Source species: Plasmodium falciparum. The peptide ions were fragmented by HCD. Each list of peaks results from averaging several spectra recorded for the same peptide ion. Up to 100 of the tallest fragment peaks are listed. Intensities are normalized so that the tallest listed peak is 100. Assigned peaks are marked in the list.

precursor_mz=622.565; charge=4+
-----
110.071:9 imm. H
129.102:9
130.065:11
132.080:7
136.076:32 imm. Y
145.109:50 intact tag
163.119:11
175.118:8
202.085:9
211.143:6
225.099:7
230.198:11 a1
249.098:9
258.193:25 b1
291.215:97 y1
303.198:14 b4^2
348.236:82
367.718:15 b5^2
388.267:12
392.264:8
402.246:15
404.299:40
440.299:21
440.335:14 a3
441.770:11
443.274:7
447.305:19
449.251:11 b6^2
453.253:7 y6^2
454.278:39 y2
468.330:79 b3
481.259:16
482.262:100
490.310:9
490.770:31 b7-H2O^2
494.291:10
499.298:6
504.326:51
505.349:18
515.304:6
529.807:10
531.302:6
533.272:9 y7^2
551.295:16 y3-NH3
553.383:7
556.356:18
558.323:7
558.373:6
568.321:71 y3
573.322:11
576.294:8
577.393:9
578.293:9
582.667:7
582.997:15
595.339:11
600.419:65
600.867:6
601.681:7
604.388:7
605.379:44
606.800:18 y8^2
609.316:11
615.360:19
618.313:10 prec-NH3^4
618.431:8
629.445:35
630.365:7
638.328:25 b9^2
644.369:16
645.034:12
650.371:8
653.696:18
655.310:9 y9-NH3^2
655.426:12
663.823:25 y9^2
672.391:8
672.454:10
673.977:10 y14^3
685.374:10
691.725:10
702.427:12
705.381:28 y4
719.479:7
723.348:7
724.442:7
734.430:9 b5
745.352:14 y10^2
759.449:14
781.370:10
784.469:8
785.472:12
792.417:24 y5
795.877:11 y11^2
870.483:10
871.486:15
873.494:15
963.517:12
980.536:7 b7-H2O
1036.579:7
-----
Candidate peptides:
1. [+144.1021]-IPIHEYTYNFC[+57.0215]LSHNYK[+144.1021] | very high
Monoisotopic mass: 2486.2296 Da | Intensity explained: 40% | Backbone bonds with an ion: 15 of 16 | Order not shown by the fragments: P2-I3